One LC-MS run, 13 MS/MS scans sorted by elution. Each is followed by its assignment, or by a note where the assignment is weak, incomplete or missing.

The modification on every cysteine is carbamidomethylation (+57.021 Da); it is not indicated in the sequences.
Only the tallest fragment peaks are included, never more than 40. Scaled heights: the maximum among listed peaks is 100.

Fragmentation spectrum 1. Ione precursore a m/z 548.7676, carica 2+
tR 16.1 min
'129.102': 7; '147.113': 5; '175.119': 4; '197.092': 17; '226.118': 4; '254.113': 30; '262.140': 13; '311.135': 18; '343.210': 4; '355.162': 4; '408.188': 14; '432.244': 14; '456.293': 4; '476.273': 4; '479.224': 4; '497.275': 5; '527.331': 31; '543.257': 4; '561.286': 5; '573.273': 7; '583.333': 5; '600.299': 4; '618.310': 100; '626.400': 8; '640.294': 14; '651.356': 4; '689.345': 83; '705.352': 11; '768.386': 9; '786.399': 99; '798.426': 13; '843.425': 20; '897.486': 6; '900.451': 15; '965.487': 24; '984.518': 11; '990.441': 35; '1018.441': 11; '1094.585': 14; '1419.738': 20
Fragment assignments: 147.113 (y(1) +K) | 262.140 (y(2) +D) | 432.244 (y(4) +GL) | 561.286 (y(5) +E) | 618.310 (y(6) +G) | 689.345 (y(7) +A) | 786.399 (y(8) +P) | 843.425 (y(9) +G) | 197.092 (b(2) +VN[-17.0265]) | 254.113 (b(3) +G) | 311.135 (b(4) +G) | 408.188 (b(5) +P) | 479.224 (b(6) +A) | 129.102 (y(1)-H2O) | 600.299 (y(6)-H2O) | 768.386 (y(8)-H2O) | 226.118 (a(3)) | 355.162 (int PAGE)
Peptide call: VN[-17.0265]GGPAGEGLDK 0.75
Neutral mass: 1095.521 Da

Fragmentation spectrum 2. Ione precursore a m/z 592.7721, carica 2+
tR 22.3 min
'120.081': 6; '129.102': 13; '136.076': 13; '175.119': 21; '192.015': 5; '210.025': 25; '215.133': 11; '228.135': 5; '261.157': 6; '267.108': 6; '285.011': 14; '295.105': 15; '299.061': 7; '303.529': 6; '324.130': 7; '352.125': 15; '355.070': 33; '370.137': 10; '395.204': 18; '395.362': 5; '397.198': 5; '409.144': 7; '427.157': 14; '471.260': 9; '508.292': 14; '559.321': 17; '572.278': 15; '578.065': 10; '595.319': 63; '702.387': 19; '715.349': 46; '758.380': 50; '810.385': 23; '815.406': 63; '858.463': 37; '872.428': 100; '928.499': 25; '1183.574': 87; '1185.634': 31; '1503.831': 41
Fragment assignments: 175.119 (y(1) +R) | 395.204 (y(3) +YG) | 508.292 (y(4) +I) | 595.319 (y(5) +S) | 758.380 (y(6) +Y) | 815.406 (y(7) +G) | 872.428 (y(8) +G) | 370.137 (b(5)) | 427.157 (b(6) +G) | 295.105 (b(4)-H2O) | 352.125 (b(5)-H2O) | 409.144 (b(6)-H2O) | 136.076 (imm Y)
Peptide call: GN[-17.0265]GTGGYSIYGR 0.70
Neutral mass: 1183.530 Da

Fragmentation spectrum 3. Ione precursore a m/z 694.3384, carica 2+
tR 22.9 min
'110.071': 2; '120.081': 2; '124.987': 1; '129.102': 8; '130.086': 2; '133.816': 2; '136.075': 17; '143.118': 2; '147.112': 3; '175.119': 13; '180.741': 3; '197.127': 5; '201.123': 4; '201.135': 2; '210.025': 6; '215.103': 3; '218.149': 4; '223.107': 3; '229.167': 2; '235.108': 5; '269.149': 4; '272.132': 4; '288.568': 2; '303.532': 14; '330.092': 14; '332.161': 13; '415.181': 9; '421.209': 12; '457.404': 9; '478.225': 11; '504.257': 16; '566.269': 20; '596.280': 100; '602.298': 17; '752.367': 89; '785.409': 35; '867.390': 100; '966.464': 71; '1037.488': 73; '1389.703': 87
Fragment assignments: 175.119 (y(1) +R) | 504.257 (y(4) +NTN) | 752.367 (y(6) +TF) | 867.390 (y(7) +D) | 966.464 (y(8) +V) | 1037.488 (y(9) +A) | 421.209 (b(4)) | 272.132 (y(2)-NH3) | 332.161 (b(3)-H2O) | 215.103 (int VD) | 235.108 (int YA) | 120.081 (imm F) | 136.075 (imm Y)
Peptide call: VSYAVDTFNTNR at M+1 0.99
PTMs: none | Calculated mass: 1385.6575 Da | Neutral mass: 1386.662 Da (M+1 peak) | Residues whose order the peaks leave open: V1-Y3, T7-F8, N9-N11

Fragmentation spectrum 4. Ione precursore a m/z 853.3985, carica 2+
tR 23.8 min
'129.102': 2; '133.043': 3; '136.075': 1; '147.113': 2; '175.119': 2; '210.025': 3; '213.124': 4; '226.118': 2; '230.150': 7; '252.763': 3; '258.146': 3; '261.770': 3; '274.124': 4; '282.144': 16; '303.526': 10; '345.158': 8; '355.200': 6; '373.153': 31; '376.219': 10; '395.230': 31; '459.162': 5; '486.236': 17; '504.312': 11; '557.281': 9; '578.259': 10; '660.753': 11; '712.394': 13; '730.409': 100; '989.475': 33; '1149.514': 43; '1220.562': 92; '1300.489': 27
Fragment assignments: 147.113 (y(1) +K) | 376.219 (y(4) +GTA) | 504.312 (y(5) +K) | 730.409 (y(7) +PE) | 989.475 (y(10) +GSD) | 1149.514 (y(11) +C) | 1220.562 (y(12) +A) | 213.124 (b(2) +[+27.9949]-AL) | 373.153 (b(3) +C) | 486.236 (b(4) +L) | 557.281 (b(5) +A) | 129.102 (y(1)-H2O) | 712.394 (y(7)-H2O) | 345.158 (a(3)) | 230.150 (int EK-CO) | 258.146 (int EK) | 274.124 (int LC) | 355.200 (int PEK) | 133.043 (imm C(cam))
Peptide call: [+27.9949]-ALCLACGSDPEKGTAK 0.85
PTMs: formylation on the N-terminus | Calculated mass: 1704.7811 Da | Mass error: +0.8 ppm | Neutral mass: 1704.782 Da | Residues whose order the peaks leave open: A1-L2, G7-D9, P10-E11, G13-A15

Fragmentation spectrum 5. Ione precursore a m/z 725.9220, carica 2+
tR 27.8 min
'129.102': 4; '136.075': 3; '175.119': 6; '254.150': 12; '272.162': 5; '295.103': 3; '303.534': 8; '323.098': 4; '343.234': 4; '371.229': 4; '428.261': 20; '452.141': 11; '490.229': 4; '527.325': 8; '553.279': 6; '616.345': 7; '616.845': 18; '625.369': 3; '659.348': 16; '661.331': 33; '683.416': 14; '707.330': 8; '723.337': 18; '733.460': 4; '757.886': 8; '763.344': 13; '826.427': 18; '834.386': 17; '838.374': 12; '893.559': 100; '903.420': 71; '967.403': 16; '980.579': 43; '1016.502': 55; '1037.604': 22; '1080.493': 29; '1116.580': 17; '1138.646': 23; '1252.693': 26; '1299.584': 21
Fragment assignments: 175.119 (y(1) +R) | 428.261 (y(4) +PVG) | 527.325 (y(5) +V) | 683.416 (y(6) +K[+27.9949]) | 893.559 (y(8) +PI) | 980.579 (y(9) +S) | 1037.604 (y(10) +G) | 1138.646 (y(11) +T) | 1252.693 (y(12) +N) | 254.150 (int PVG)
Peptide call: VVNTGSPIK[+27.9949]VPVGR 0.90
PTMs: formylation on K9 | Calculated mass: 1449.8304 Da | Mass error: -0.6 ppm | Neutral mass: 1449.829 Da | Residues whose order the peaks leave open: P7-I8, P11-G13

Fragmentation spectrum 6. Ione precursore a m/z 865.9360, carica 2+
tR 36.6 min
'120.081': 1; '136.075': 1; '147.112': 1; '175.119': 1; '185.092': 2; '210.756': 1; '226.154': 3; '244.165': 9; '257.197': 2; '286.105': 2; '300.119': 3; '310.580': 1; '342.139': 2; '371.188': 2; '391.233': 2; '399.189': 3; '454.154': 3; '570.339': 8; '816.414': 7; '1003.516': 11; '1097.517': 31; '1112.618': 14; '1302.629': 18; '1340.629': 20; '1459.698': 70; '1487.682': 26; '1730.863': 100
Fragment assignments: 147.112 (y(1) +K) | 244.165 (y(2) +P) | 391.233 (y(3) +F) | 185.092 (b(2) +[+27.9949]-GV) | 300.119 (b(3) +D) | 399.189 (b(4) +V) | 1097.517 (b(11)) | 1340.629 (b(14) +GVS) | 226.154 (y(2)-H2O) | 371.188 (a(4)) | 1730.863 (parent) | 120.081 (imm F)
Peptide call: [+27.9949]-GVDVATTRPGDGVSFPK 0.35
Neutral mass: 1729.857 Da

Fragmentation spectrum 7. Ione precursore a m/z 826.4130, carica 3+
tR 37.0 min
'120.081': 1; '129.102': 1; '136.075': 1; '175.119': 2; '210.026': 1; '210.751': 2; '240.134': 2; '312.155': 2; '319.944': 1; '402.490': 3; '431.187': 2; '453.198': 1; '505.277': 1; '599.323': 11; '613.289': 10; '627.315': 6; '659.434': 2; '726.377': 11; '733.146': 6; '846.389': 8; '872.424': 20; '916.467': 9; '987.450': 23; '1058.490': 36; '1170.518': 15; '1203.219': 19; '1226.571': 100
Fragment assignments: 175.119 (y(1) +R) | 599.323 (y(5)) | 872.424 (y(8) +GSE) | 987.450 (y(9) +N[+0.9840]) | 1058.490 (y(10) +A) | 1226.571 (y(12) +PA) | 613.289 (b(7)) | 726.377 (b(8) +L) | 240.134 (int PAA)
Peptide call: VAAGADQLPEVTVPAAN[+0.9840]GSEPQQAR 0.90
PTMs: deamidation on N17 | Calculated mass: 2476.2194 Da | Mass error: -0.9 ppm | Neutral mass: 2476.217 Da | Residues whose order the peaks leave open: V1-Q7, P9-V13, P14-A15, G18-E20, P21-A24

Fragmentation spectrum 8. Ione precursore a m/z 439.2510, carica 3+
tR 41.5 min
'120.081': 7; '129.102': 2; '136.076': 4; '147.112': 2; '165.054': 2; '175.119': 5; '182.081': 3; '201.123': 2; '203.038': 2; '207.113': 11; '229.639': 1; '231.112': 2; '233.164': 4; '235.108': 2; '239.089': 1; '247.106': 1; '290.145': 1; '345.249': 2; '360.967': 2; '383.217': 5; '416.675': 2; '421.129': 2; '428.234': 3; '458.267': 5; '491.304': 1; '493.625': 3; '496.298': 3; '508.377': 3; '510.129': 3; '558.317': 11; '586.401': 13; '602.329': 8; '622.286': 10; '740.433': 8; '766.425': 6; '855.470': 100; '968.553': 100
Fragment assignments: 175.119 (y(1) +R) | 586.401 (y(5)) | 740.433 (y(7) +GD[-18.0106]) | 855.470 (y(8) +D) | 428.234 (y(8)^2) | 968.553 (y(9) +I) | 558.317 (y(10)^2 +F) | 201.123 (b(2) +IS) | 207.113 (int SF-CO) | 235.108 (int SF) | 120.081 (imm F)
Peptide call: ISFIDGD[-18.0106]KGILR 0.80; alternatively ISFID[-18.0106]GDKGILR 0.05
The peaks do not settle the modification site.
Neutral mass: 1314.731 Da

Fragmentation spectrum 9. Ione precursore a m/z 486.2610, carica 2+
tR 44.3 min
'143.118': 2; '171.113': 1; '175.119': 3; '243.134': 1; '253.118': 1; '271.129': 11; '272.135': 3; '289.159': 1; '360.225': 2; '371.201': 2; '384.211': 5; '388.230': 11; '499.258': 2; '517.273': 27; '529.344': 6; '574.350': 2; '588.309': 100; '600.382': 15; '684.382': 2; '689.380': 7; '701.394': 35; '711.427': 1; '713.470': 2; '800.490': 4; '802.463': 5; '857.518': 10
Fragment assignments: 175.119 (y(1) +R) | 289.159 (y(2) +N) | 388.230 (y(3) +V) | 517.273 (y(4) +E) | 588.309 (y(5) +A) | 701.394 (y(6) +L) | 271.129 (b(2) +[+27.9949]-EL) | 384.211 (b(3) +L) | 272.135 (y(2)-NH3) | 371.201 (y(3)-NH3) | 499.258 (y(4)-H2O) | 253.118 (b(2)-H2O) | 243.134 (a(2))
Peptide call: [+27.9949]-ELLAEVNR 0.85
PTMs: formylation on the N-terminus | Calculated mass: 970.5084 Da | Mass error: -0.9 ppm | Neutral mass: 970.507 Da | Residues whose order the peaks leave open: E1-L2

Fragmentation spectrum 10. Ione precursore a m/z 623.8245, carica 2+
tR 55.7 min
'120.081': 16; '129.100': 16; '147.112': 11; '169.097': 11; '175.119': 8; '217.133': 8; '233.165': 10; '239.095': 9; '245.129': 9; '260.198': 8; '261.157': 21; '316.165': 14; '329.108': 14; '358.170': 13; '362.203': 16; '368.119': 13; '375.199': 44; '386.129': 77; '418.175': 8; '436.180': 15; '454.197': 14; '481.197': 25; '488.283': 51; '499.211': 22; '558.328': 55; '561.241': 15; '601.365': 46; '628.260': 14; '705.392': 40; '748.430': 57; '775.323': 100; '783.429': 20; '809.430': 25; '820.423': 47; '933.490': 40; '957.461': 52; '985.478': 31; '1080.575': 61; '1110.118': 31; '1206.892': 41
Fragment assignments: 147.112 (y(1) +K) | 261.157 (y(2) +N) | 375.199 (y(3) +N) | 488.283 (y(4) +I) | 601.365 (y(5) +I) | 748.430 (y(6) +F) | 329.108 (b(3) +[+27.9949]-EGN) | 386.129 (b(4) +G) | 499.211 (b(5) +L) | 358.170 (y(3)-NH3) | 368.119 (b(4)-H2O) | 481.197 (b(5)-H2O) | 120.081 (imm F)
Peptide call: [+27.9949]-EGNGLFIINNK 0.90
PTMs: formylation on the N-terminus | Calculated mass: 1245.6354 Da | Mass error: -0.7 ppm | Neutral mass: 1245.634 Da | Residues whose order the peaks leave open: E1-N3

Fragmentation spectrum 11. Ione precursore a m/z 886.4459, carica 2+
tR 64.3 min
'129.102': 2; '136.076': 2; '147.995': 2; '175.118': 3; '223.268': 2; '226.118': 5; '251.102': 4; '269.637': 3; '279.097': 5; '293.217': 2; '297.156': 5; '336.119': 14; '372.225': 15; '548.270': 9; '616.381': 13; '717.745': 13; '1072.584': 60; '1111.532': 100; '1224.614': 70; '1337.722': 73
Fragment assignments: 175.118 (y(1) +R) | 616.381 (y(6)) | 1111.532 (y(11)) | 1224.614 (y(12) +I) | 1337.722 (y(13) +L) | 279.097 (b(2) +DY) | 336.119 (b(3) +G) | 548.270 (b(5) +VL) | 372.225 (y(3)-NH3) | 251.102 (a(2)) | 136.076 (imm Y)
Peptide call: DYGVLIED[-18.0106]GPDAGVTLR 0.20; alternatively DYGVLIEDGPD[-18.0106]AGVTLR 0.15
The peaks do not settle the modification site.
Neutral mass: 1770.877 Da

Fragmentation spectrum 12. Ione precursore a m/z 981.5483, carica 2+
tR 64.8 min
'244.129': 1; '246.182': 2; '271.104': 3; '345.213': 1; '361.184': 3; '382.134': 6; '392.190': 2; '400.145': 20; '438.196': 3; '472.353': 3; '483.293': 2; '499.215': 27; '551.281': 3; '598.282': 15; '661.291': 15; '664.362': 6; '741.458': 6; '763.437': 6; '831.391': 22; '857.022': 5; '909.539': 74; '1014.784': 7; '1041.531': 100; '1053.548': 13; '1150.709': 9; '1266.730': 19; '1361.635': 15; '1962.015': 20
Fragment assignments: 246.182 (y(2) +VK) | 472.353 (y(4) +LI) | 741.458 (y(7) +GPD) | 909.539 (y(9) +PA) | 1150.709 (y(11) +KI) | 271.104 (b(3) +[+27.9949]-ANG) | 400.145 (b(4) +E) | 499.215 (b(5) +V) | 598.282 (b(6) +V) | 1053.548 (b(10)) | 382.134 (b(4)-H2O) | 244.129 (int DK) | 438.196 (int PAGPD) | 551.281 (int PAGPDL)
Peptide call: [+27.9949]-ANGEVVVDKIPAGPDLIVK 0.85
PTMs: formylation on the N-terminus | Calculated mass: 1961.0833 Da | Mass error: -0.7 ppm | Neutral mass: 1961.082 Da | Residues whose order the peaks leave open: A1-G3, V7-D8, K9-I10, P11-A12, G13-D15, V18-K19

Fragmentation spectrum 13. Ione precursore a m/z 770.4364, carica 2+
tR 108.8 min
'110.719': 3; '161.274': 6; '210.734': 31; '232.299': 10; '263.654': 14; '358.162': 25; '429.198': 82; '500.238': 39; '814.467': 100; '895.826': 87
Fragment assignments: 814.467 (y(8)) | 358.162 (b(3) +[+27.9949]-TLD) | 429.198 (b(4) +A) | 500.238 (b(5) +A)
Peptide call: [+27.9949]-TLDAALLPALSADLK 0.40
Neutral mass: 1538.858 Da

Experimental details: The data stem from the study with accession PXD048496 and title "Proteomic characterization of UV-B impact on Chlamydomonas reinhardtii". The biological source of the sample is Chlamydomonas reinhardtii. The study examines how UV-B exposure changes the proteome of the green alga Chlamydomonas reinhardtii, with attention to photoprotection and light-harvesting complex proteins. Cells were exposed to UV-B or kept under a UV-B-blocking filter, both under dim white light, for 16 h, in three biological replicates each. Cells disrupted with glass beads; membrane-enriched pellet solubilized in SDS/Laemmli, stacked in NuPAGE gel, in-gel trypsin digestion; nanoLC-MS/MS on a C18 column with 120-min gradient, Q Exactive HF, label-free. The sample: material: cells, membrane-enriched pellet; treatment: UV-B; time: 16 h; medium: High Salt Medium. Proteins were digested with trypsin. Mass spectrometer used: Q Exactive HF.